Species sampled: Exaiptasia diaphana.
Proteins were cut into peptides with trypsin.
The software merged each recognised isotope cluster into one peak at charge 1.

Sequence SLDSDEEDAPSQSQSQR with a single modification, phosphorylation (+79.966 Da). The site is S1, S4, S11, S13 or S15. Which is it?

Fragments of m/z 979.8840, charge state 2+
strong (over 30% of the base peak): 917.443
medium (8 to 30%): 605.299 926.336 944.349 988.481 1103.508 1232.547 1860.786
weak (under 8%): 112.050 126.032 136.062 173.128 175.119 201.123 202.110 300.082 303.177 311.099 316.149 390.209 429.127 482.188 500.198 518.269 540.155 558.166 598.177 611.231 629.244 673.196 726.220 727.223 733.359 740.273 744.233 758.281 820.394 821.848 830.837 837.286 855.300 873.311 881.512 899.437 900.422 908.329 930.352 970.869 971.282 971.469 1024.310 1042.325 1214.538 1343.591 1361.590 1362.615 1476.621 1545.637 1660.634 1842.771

The site of modification is S4; the peptide is SLDS[Phospho]DEEDAPSQSQSQR. The ion evidence from b(2) at 201.123 and b(3) at 316.149 matches a modified S4 and not a modification on S1. The ion evidence from y(8) at 917.443, y(9) at 988.481 and y(10) at 1103.508 matches a modified S4 and not a modification on S11. Compatible with y(8) at 917.443, y(9) at 988.481 and y(10) at 1103.508: S4. Not compatible: S13.

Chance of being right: 99%
Fragment matches:
173.128	a(2)
175.119	y(1)
201.123	b(2)
303.177	y(2)
316.149	b(3)
390.209	y(3)
500.198	b(5)-98
518.269	y(4)
598.177	b(5)
605.299	y(5)
629.244	b(6)-98
727.223	b(6)
733.359	y(6)
758.281	b(7)-98
820.394	y(7)
830.837	y(15)-98^2
873.311	b(8)-98
899.437	y(8)-18
900.422	y(8)-17
917.443	y(8)
944.349	b(9)-98
970.869	precursor-18^2
971.282	b(8)
988.481	y(9)
1024.310	b(9)-18
1042.325	b(9)
1103.508	y(10)
1214.538	y(11)-18
1232.547	y(11)
1343.591	y(12)-18
1361.590	y(12)
1362.615	y(12) M+1
1476.621	y(13)
1545.637	y(14)-98